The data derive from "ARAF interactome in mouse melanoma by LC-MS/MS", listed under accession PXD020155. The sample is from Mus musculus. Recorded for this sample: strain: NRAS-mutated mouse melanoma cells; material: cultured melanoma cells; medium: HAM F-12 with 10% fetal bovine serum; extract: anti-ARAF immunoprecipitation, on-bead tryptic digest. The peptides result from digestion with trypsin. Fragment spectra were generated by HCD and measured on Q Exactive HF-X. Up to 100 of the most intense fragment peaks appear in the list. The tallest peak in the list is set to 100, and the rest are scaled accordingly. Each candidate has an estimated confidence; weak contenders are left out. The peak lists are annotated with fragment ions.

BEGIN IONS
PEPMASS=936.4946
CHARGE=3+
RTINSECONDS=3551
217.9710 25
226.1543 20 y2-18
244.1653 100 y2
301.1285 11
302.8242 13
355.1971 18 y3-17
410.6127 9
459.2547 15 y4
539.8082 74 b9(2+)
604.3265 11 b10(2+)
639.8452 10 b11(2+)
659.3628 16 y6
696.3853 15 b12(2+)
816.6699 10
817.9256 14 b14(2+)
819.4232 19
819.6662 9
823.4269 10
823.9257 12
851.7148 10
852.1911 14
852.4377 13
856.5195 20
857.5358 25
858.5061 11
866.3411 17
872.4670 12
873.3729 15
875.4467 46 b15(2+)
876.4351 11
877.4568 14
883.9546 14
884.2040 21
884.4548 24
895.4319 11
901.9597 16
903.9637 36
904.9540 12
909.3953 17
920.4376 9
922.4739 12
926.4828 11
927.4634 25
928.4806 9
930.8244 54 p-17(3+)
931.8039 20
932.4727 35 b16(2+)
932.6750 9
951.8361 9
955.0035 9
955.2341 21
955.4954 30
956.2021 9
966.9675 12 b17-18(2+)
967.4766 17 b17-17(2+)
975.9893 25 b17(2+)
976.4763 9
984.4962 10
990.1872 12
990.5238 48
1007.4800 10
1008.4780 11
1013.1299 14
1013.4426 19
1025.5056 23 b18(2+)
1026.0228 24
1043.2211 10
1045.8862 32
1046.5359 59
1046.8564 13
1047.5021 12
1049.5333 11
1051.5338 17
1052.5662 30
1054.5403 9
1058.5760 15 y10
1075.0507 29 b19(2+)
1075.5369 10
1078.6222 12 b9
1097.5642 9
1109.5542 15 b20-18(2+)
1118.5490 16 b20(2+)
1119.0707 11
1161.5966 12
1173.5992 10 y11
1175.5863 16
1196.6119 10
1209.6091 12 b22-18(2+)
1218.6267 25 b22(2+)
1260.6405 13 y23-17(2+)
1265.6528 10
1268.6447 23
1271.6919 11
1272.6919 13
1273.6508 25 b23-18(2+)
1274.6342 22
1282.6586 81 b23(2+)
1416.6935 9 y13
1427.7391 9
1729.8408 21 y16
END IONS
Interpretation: NRPNRLIVDEAINEDNSVVSLSQPK
Confidence: secure, 99%
Could also be: -
Modified residues: none | Molecular formula: C118H199N37O42 | Intensity explained: 41% | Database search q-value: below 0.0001 | Source protein: Transitional endoplasmic reticulum ATPase (Vcp, Q01853) | Protein positions: 21-45 | Taxon: Mus musculus | Observed mass: 2806.462 Da | Order not shown by the fragments: N1-D9, N13-E14, P24-K25